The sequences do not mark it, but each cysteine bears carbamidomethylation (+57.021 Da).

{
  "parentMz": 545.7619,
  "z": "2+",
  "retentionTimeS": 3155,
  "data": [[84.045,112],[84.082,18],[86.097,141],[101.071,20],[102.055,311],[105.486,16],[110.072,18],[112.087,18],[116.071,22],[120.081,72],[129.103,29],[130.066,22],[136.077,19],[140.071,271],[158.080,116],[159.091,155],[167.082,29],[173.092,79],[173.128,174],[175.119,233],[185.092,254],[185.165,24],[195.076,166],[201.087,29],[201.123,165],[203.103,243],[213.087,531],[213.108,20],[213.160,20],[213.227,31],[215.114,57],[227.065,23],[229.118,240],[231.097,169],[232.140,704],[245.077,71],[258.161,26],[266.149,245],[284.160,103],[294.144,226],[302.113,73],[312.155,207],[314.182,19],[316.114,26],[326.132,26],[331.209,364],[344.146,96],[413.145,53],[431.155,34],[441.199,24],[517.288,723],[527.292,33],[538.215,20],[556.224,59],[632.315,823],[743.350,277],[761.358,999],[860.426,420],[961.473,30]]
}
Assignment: ETVEDWVGR - very high, 99%
Modifications: none
Chemical formula: C47H71N13O17
Monoisotopic mass: 1089.5091 Da
Precursor mass error: +0.1 ppm
Explained intensity: 78%
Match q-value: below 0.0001
Precursor neutral mass: 1089.509 Da
Explained peaks: {"Imm-E-H2O": 84.045, "a1": 102.055, "Imm-R-NH3": 112.087, "Imm-W": 159.091, "internal TV-CO": 173.128, "y1": 175.119, "internal TV": 201.123, "a2": 203.103, "b2-H2O": 213.087, "y2-NH3": 215.114, "internal ED-H2O": 227.065, "internal VE": 229.118, "b2": 231.097, "y2": 232.140, "internal ED": 245.077, "internal DW": 302.113, "b3-H2O": 312.155, "y3-NH3": 314.182, "internal VED-H2O": 326.132, "y3": 331.209, "internal VED": 344.146, "internal EDW-H2O": 413.145, "internal EDW": 431.155, "b4-H2O": 441.199, "y4": 517.288, "b5-H2O": 556.224, "y5": 632.315, "y6-H2O": 743.350, "y6": 761.358, "y7": 860.426, "y8": 961.473}

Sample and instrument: The sample material stems from Microbacterium sp. Sample details: strain: HG3. Digestion: trypsin. Instrument | Q Exactive HF.